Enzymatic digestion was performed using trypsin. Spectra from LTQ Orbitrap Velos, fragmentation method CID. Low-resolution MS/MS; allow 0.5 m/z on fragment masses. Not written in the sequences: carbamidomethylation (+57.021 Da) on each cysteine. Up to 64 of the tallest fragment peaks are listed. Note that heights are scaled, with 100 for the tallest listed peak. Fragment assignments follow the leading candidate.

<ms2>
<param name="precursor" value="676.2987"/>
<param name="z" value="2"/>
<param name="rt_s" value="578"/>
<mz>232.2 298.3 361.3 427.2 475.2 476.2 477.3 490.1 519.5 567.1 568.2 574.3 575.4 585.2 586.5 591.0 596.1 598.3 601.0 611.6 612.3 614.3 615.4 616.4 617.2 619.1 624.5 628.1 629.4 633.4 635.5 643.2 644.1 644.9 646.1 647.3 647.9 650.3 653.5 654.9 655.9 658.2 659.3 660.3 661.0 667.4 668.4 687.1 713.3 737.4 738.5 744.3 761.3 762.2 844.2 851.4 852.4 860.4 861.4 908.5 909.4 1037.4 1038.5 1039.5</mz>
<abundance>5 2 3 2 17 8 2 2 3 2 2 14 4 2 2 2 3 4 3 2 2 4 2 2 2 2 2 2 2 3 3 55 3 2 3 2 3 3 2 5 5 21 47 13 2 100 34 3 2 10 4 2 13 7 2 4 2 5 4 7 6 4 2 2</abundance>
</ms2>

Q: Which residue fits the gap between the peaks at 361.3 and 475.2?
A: The step is 113.9; asparagine (N) has residue mass 114.0 and matches it.

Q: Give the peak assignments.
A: 232.2 y2 | 361.3 y3 | 475.2 y4 | 574.3 y5 | 737.4 y6 | 851.4 y7 | 908.5 y8 | 1037.4 y9 | 612.3 y11 2+ | 298.3 b3-NH3 | 427.2 b4-NH3 | 598.3 b6-NH3 | 761.3 b7-NH3 | 860.4 b8-NH3 | 667.4 p-H2O 2+ | 575.4 y5 M+1 | 738.5 y6 M+1 | 762.2 b7-NH3 M+1 | 852.4 y7 M+1 | 1038.5 y9 M+1

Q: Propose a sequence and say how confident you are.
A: QGEEGNYVNEGR - 99%